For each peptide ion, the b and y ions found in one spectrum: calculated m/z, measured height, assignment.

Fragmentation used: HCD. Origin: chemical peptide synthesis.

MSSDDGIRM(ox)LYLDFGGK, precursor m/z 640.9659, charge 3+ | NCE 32
1. 147.113 (12) (y1)
2. 204.134 (14) (y2)
3. 219.080 (23) (b2)
4. 261.156 (28) (y3)
5. 408.224 (64) (y4)
6. 523.251 (19) (y5)
7. 608.313 (5) (y10++)
8. 636.335 (17) (y6)
9. 664.855 (1) (y11++)
10. 693.366 (35) (y12++)
11. 750.879 (20) (y13++)
12. 757.337 (1) (b13++)
13. 799.398 (12) (y7)
14. 808.393 (18) (y14++)
15. 851.909 (66) (y15++)
16. 895.425 (100) (y16++)
17. 912.483 (4) (y8)
18. 1059.518 (1) (y9)

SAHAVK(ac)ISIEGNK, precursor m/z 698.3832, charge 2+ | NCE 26
1. 147.113 (5) (y1)
2. 296.135 (32) (b3)
3. 318.177 (17) (y3)
4. 367.172 (34) (b4)
5. 466.241 (22) (b5)
6. 619.349 (100) (y11++)
7. 636.346 (26) (b6)
8. 647.336 (17) (y6)
9. 749.430 (17) (b7)
10. 760.420 (16) (y7)
11. 930.525 (39) (y8)
12. 1029.594 (31) (y9)
13. 1078.589 (7) (b10)
14. 1100.631 (47) (y10)

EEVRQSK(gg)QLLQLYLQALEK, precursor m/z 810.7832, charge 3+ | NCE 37
1. 147.113 (44) (y1)
2. 259.092 (37) (b2)
3. 276.155 (38) (y2)
4. 389.239 (41) (y3)
5. 460.277 (84) (y4)
6. 486.249 (19) (b7++)
7. 514.262 (38) (b4)
8. 550.278 (27) (b8++)
9. 588.335 (61) (y5)
10. 606.820 (16) (b9++)
11. 642.321 (35) (b5)
12. 663.362 (10) (b10++)
13. 701.419 (63) (y6)
14. 727.392 (13) (b11++)
15. 729.353 (71) (b6)
16. 864.483 (100) (y7)
17. 971.490 (40) (b7)
18. 977.567 (68) (y8)
19. 1099.549 (48) (b8)
20. 1105.625 (44) (y9)
21. 1212.633 (35) (b9)
22. 1218.709 (28) (y10)
23. 1325.717 (25) (b10)

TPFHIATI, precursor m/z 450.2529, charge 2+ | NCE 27
1. 132.102 (100) (y1)
2. 199.108 (12) (b2)
3. 233.150 (95) (y2)
4. 298.663 (10) (b5++)
5. 304.187 (7) (y3)
6. 334.182 (41) (b6++)
7. 384.706 (19) (b7++)
8. 399.729 (34) (y7++)
9. 483.235 (48) (b4)
10. 596.319 (35) (b5)
11. 667.356 (70) (b6)
12. 701.398 (12) (y6)
13. 768.404 (41) (b7)
14. 798.451 (10) (y7)

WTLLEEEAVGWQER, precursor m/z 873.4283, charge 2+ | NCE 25
1. 175.119 (9) (y1)
2. 288.134 (16) (b2)
3. 304.162 (11) (y2)
4. 401.218 (19) (b3)
5. 432.220 (23) (y3)
6. 514.302 (12) (b4)
7. 618.299 (19) (y4)
8. 643.345 (10) (b5)
9. 675.321 (100) (y5)
10. 729.865 (9) (y12++)
11. 772.388 (6) (b6)
12. 774.389 (38) (y6)
13. 780.389 (2) (y13++)
14. 845.426 (36) (y7)
15. 901.430 (7) (b7)
16. 972.467 (10) (b8)
17. 974.469 (30) (y8)
18. 1071.536 (12) (b9)
19. 1103.512 (47) (y9)
20. 1128.557 (6) (b10)
21. 1232.554 (64) (y10)
22. 1314.636 (4) (b11)
23. 1345.638 (39) (y11)
24. 1442.695 (2) (b12)
25. 1458.722 (18) (y12)
26. 1559.770 (4) (y13)

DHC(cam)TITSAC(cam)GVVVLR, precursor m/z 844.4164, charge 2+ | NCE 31
1. 175.119 (25) (y1)
2. 253.093 (100) (b2)
3. 288.203 (4) (y2)
4. 413.124 (36) (b3)
5. 514.171 (20) (b4)
6. 627.255 (12) (b5)
7. 642.430 (6) (y6)
8. 728.303 (4) (b6)
9. 786.903 (16) (y14++)
10. 802.460 (15) (y7)
11. 873.497 (18) (y8)
12. 960.530 (40) (y9)
13. 1061.577 (95) (y10)
14. 1174.661 (31) (y11)
15. 1275.709 (51) (y12)
16. 1435.740 (39) (y13)
17. 1513.714 (5) (b14)

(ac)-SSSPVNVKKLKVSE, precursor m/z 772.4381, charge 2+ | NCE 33
1. 148.060 (25) (y1)
2. 217.082 (28) (b2)
3. 235.092 (85) (y2)
4. 304.114 (43) (b3)
5. 334.161 (20) (y3)
6. 401.167 (36) (b4)
7. 416.269 (5) (y7++)
8. 462.256 (61) (y4)
9. 485.272 (3) (b9++)
10. 500.235 (24) (b5)
11. 522.824 (28) (y9++)
12. 572.358 (12) (y10++)
13. 575.340 (30) (y5)
14. 605.861 (36) (b11++)
15. 614.278 (10) (b6)
16. 620.885 (100) (y11++)
17. 655.396 (42) (b12++)
18. 664.401 (15) (y12++)
19. 698.912 (16) (b13++)
20. 703.435 (55) (y6)
21. 707.917 (23) (y13++)
22. 713.346 (27) (b7)
23. 831.530 (57) (y7)
24. 930.598 (17) (y8)
25. 969.536 (14) (b9)
26. 1044.641 (30) (y9)
27. 1082.620 (20) (b10)
28. 1143.710 (11) (y10)
29. 1210.715 (6) (b11)
30. 1240.762 (36) (y11)

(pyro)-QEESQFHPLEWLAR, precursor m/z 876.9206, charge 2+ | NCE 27
1. 175.119 (7) (y1)
2. 241.082 (3) (b2)
3. 246.156 (5) (y2)
4. 359.240 (4) (y3)
5. 370.124 (9) (b3)
6. 442.753 (1) (y7++)
7. 457.157 (6) (b4)
8. 511.283 (12) (y8++)
9. 545.319 (13) (y4)
10. 584.817 (4) (y9++)
11. 585.215 (11) (b5)
12. 648.846 (2) (y10++)
13. 674.362 (6) (y5)
14. 692.362 (9) (y11++)
15. 732.284 (11) (b6)
16. 756.883 (3) (y12++)
17. 787.446 (3) (y6)
18. 869.342 (40) (b7)
19. 884.499 (100) (y7)
20. 966.395 (1) (b8)
21. 1021.558 (22) (y8)
22. 1079.479 (3) (b9)
23. 1168.626 (8) (y9)
24. 1208.522 (5) (b10)
25. 1394.601 (2) (b11)
26. 1507.685 (2) (b12)
27. 1578.722 (2) (b13)

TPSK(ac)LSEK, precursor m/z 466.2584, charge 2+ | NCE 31
1. 147.113 (9) (y1)
2. 199.108 (26) (b2)
3. 286.140 (6) (b3)
4. 415.735 (100) (y7++)
5. 646.377 (34) (y5)
6. 733.409 (94) (y6)
7. 830.462 (17) (y7)

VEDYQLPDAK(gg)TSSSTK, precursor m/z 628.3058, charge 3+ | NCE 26
1. 147.113 (2) (y1)
2. 229.118 (47) (b2)
3. 248.160 (2) (y2)
4. 335.193 (2) (y3)
5. 344.145 (15) (b3)
6. 422.225 (3) (y4)
7. 426.725 (4) (y7++)
8. 462.243 (7) (y8++)
9. 507.209 (3) (b4)
10. 509.257 (7) (y5)
11. 519.757 (2) (y9++)
12. 568.283 (100) (y10++)
13. 610.304 (21) (y6)
14. 624.825 (33) (y11++)
15. 635.267 (11) (b5)
16. 637.307 (1) (b10++)
17. 688.854 (10) (y12++)
18. 731.346 (2) (b12++)
19. 748.351 (13) (b6)
20. 770.386 (17) (y13++)
21. 827.900 (86) (y14++)
22. 852.442 (8) (y7)
23. 892.421 (42) (y15++)
24. 923.479 (6) (y8)
25. 1038.506 (6) (y9)
26. 1135.559 (89) (y10)
27. 1248.643 (11) (y11)

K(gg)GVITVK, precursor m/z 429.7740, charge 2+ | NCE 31
1. 147.113 (100) (y1)
2. 246.181 (36) (y2)
3. 300.167 (7) (b2)
4. 347.229 (55) (y3)
5. 399.235 (30) (b3)
6. 460.313 (26) (y4)
7. 512.319 (21) (b4)
8. 559.381 (19) (y5)
9. 613.367 (26) (b5)
10. 616.403 (57) (y6)
11. 712.435 (11) (b6)

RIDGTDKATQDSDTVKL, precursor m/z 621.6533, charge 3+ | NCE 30
1. 132.102 (20) (y1)
2. 260.197 (100) (y2)
3. 270.192 (7) (b2)
4. 359.265 (4) (y3)
5. 385.219 (27) (b3)
6. 429.227 (35) (b8++)
7. 442.241 (5) (b4)
8. 460.313 (13) (y4)
9. 479.751 (16) (b9++)
10. 503.756 (9) (y9++)
11. 543.289 (17) (b5)
12. 543.781 (5) (b10++)
13. 601.294 (38) (b11++)
14. 603.322 (27) (y11++)
15. 644.810 (12) (b12++)
16. 658.315 (61) (b6)
17. 662.372 (17) (y6)
18. 702.323 (68) (b13++)
19. 739.870 (8) (y14++)
20. 752.847 (56) (b14++)
21. 777.399 (21) (y7)
22. 786.410 (25) (b7)
23. 802.382 (58) (b15++)
24. 857.448 (16) (b8)
25. 866.429 (12) (b16++)
26. 905.457 (16) (y8)
27. 958.495 (8) (b9)
28. 1006.505 (23) (y9)
29. 1077.542 (14) (y10)

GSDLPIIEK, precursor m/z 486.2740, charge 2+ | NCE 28
1. 145.061 (10) (b2)
2. 147.113 (10) (y1)
3. 260.088 (39) (b3)
4. 276.155 (11) (y2)
5. 300.192 (7) (y5++)
6. 356.734 (1) (y6++)
7. 373.172 (10) (b4)
8. 389.239 (18) (y3)
9. 470.225 (1) (b5)
10. 502.324 (5) (y4)
11. 583.309 (2) (b6)
12. 599.376 (100) (y5)
13. 712.460 (12) (y6)
14. 827.487 (18) (y7)

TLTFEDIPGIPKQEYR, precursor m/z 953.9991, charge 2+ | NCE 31
1. 175.119 (3) (y1)
2. 215.139 (9) (b2)
3. 316.187 (7) (b3)
4. 338.182 (5) (y2)
5. 463.255 (2) (b4)
6. 544.298 (7) (y9++)
7. 592.298 (2) (b5)
8. 595.283 (1) (y4)
9. 600.840 (2) (y10++)
10. 707.325 (9) (b6)
11. 796.409 (2) (y13++)
12. 820.431 (31) (y6)
13. 846.933 (1) (y14++)
14. 933.515 (1) (y7)
15. 990.537 (6) (y8)
16. 1087.567 (100) (b10)
17. 1200.674 (11) (y10)
18. 1315.700 (10) (y11)
19. 1444.743 (6) (y12)
20. 1591.812 (4) (y13)
21. 1692.859 (3) (y14)